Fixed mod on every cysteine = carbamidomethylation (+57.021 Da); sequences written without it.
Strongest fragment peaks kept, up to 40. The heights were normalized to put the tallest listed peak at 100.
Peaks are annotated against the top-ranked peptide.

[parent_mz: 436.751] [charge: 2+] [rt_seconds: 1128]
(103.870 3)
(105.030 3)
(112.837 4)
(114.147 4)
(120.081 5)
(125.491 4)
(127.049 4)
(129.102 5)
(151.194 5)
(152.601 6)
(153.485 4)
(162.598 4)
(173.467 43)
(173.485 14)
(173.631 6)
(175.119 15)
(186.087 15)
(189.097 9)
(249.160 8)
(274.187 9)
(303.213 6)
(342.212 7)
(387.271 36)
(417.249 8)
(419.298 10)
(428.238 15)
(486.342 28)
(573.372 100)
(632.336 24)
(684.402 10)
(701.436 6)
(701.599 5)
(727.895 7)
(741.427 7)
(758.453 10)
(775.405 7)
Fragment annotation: y1 +R = 175.12; y2 +V = 274.19; y3 +L = 387.27; y4 +V = 486.34; y5 +S = 573.37; y6 +Q = 701.44; y7 +G = 758.45; y6-NH3 = 684.40; y6-H2O++ = 342.21; y7-NH3 = 741.43; prec-NH3++ = 428.24; internal-GQ = 186.09
Peptide matches: {"GGGQSVLVR": 0.99}
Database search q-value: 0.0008
Source protein: Peptidyl-prolyl cis-trans isomerase (SJAG_00950, B6JX24)
Protein positions: 5-13
Protein's organism: Schizosaccharomyces japonicus
Order not shown by the fragments: none

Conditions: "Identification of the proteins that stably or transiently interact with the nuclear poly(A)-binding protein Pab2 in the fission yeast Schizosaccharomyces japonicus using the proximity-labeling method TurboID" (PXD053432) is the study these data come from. Sample from Schizosaccharomyces japonicus. Cells lysed in RIPA buffer; biotinylated proteins captured on streptavidin beads, trypsin-digested, desalted on SOLAµ plates; label-free nanoLC-MS/MS (Easy-nLC 1200, 60-min C18 gradient) on Orbitrap Fusion; MaxQuant search. The sample: material: vegetative cells; genotype: parental strain (untagged); treatment: no bait (parental control); extract: streptavidin enrichment of biotinylated proteins. Digestion: trypsin. Acquisition details: instrument Orbitrap Fusion, fragmentation HCD.